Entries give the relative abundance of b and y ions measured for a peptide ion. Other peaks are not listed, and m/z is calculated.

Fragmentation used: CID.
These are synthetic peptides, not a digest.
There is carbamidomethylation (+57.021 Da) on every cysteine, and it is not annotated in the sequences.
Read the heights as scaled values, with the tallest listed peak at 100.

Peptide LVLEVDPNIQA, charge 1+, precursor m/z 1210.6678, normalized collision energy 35
455.286	2	b4
542.293	61	y5
554.355	3	b5
657.320	18	y6
669.382	10	b6
756.389	5	y7
880.477	11	b8
885.431	5	y8
993.562	100	b9
998.515	16	y9
1121.620	60	b10

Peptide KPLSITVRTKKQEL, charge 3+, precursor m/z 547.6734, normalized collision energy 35
498.814	8	b9++
501.309	1	y8++
517.298	3	y4
539.355	3	b5
562.861	3	b10++
608.375	2	y10++
626.909	6	b11++
651.891	7	y11++
690.938	2	b12++
708.433	8	y12++
739.471	7	b7
746.441	1	y6
755.459	1	b13++
756.959	100	y13++
996.620	2	b9
1124.715	1	b10

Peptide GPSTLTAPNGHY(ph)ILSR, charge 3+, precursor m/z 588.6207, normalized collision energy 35
242.114	3	b3
262.151	1	y2
343.161	4	b4
366.178	2	y5++
375.235	2	y3
434.707	1	y6++
456.245	14	b5
463.218	2	y7++
488.319	3	y4
520.240	3	y8++
557.293	7	b6
568.766	48	y9++
604.285	37	y10++
628.330	3	b7
654.808	100	y11++
711.350	56	y12++
731.349	3	y5
761.874	41	y13++
795.372	2	b15++
805.390	43	y14++
839.426	6	b9

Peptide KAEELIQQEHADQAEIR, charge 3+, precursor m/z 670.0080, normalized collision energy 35
288.203	36	y2
329.182	3	b3
417.246	3	y3
458.225	2	b4
470.759	15	b8++
488.283	6	y4
535.280	3	b9++
571.309	8	b5
598.786	4	y10++
603.809	19	b10++
616.341	23	y5
639.328	9	b11++
662.816	5	y11++
684.393	9	b6
696.841	17	b12++
719.358	22	y12++
731.368	25	y6
760.871	5	b13++
775.900	21	y13++
796.389	8	b14++
802.405	28	y7
812.451	5	b7
840.421	22	y14++
860.910	50	b15++
904.942	44	y15++
917.453	4	b16++
939.464	16	y8
940.510	100	b8
1068.507	5	y9
1069.552	13	b9
1196.565	3	y10
1324.624	2	y11

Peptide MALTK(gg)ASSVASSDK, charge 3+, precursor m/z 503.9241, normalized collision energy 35
147.113	4	y1
175.090	16	y3++
203.085	22	b2
254.124	2	y5++
262.140	8	y2
303.658	10	y6++
316.169	20	b3
330.181	6	b5++
347.174	7	y7++
349.172	16	y3
365.699	10	b6++
390.690	10	y8++
409.215	20	b7++
417.217	17	b4
426.209	8	y9++
436.204	58	y4
452.731	11	b8++
507.241	6	y5
537.784	24	b10++
547.278	18	y10++
581.300	17	b11++
597.802	56	y11++
606.309	37	y6
654.344	100	y12++
659.354	7	b5
682.330	6	b13++
689.862	84	y13++
693.341	33	y7
730.392	13	b6
780.373	17	y8
817.424	8	b7
851.411	4	y9
904.456	6	b8

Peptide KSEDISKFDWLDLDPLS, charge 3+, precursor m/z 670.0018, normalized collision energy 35
316.187	6	y3
431.214	4	y4
460.204	2	b4
525.759	2	b9++
573.288	1	b5
618.798	1	b10++
659.325	3	y6
660.320	2	b6
675.340	2	b11++
732.854	5	b12++
789.396	16	b13++
846.909	100	b14++
895.436	62	b15++
896.936	6	y15++
940.452	2	y16++
951.978	72	b16++

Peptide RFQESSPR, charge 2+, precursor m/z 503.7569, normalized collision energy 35
175.119	12	y1
272.172	13	y2
281.143	3	b4++
304.177	6	b2
324.659	5	b5++
359.204	6	y3
368.175	2	b6++
416.701	4	b7++
425.706	16	y7++
432.235	18	b3
446.236	100	y4
561.278	72	b4
575.278	8	y5
648.310	16	b5
703.337	16	y6
735.342	64	b6
832.395	8	b7
850.405	44	y7

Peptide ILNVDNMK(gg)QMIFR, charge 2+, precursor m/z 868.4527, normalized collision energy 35
322.187	45	y2
341.218	22	b3
435.271	30	y3
440.287	13	b4
521.771	2	b8++
534.278	4	y7++
555.314	13	b5
566.312	42	y4
585.800	4	b9++
591.300	5	y8++
648.813	15	y9++
651.321	3	b10++
669.357	9	b6
694.370	61	y5
698.347	23	y10++
707.863	5	b11++
755.369	63	y11++
781.397	6	b12++
800.397	16	b7
811.911	100	y12++
936.508	41	y6
1042.535	23	b8
1067.549	21	y7
1170.594	15	b9
1181.592	54	y8
1296.619	70	y9
1301.634	13	b10
1395.687	17	y10
1414.718	26	b11
1509.730	4	y11
1561.786	10	b12

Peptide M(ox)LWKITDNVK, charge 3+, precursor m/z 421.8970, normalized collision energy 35
261.127	9	b2
288.653	9	y5++
345.195	9	y6++
360.224	5	y3
395.220	23	b6++
409.243	18	y7++
447.206	9	b3
475.251	27	y4
502.282	100	y8++
558.824	14	y9++
559.289	14	b9++
575.301	14	b4
576.299	50	y5
689.383	9	y6

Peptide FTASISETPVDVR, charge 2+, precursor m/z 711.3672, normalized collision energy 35
249.123	2	b2
274.187	12	y2
389.214	9	y3
407.193	4	b4
488.283	1	y4
520.277	9	b5
585.336	42	y5
587.309	10	y11++
607.309	3	b6
637.833	3	y12++
686.383	35	y6
736.351	4	b7
815.426	22	y7
837.399	7	b8
902.458	100	y8
1015.542	14	y9
1033.520	2	b10
1102.574	11	y10
1148.547	8	b11
1173.611	7	y11
1247.615	3	b12

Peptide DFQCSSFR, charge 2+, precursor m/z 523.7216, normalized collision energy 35
175.119	8	y1
263.103	25	b2
322.187	16	y2
391.161	21	b3
392.674	95	y6++
409.219	17	y3
466.208	11	y7++
496.251	39	y4
551.192	15	b4
638.224	7	b5
656.282	100	y5
725.256	6	b6
784.341	65	y6
872.324	4	b7

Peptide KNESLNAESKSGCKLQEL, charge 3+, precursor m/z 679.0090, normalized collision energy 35
243.145	6	b2
261.145	1	y2
372.188	4	b3
389.203	3	y3
424.221	2	y7++
443.717	3	b8++
459.220	2	b4
467.737	2	y8++
487.233	3	b9++
502.287	3	y4
531.784	5	y9++
551.280	4	b10++
572.304	5	b5
575.300	26	y10++
594.796	7	b11++
623.307	11	b12++
630.382	14	y5
639.822	6	y11++
686.347	4	b6
703.322	4	b13++
732.362	6	y13++
757.384	6	b7
767.370	12	b14++
788.904	10	y14++
790.413	6	y6
823.912	14	b15++
832.420	19	y15++
847.434	12	y7
886.427	17	b8
887.941	27	b16++
896.941	23	y16++
934.466	22	y8
952.463	6	b17++
953.962	100	y17++
973.458	7	b9
1062.561	3	y9
1101.553	3	b10
1149.593	3	y10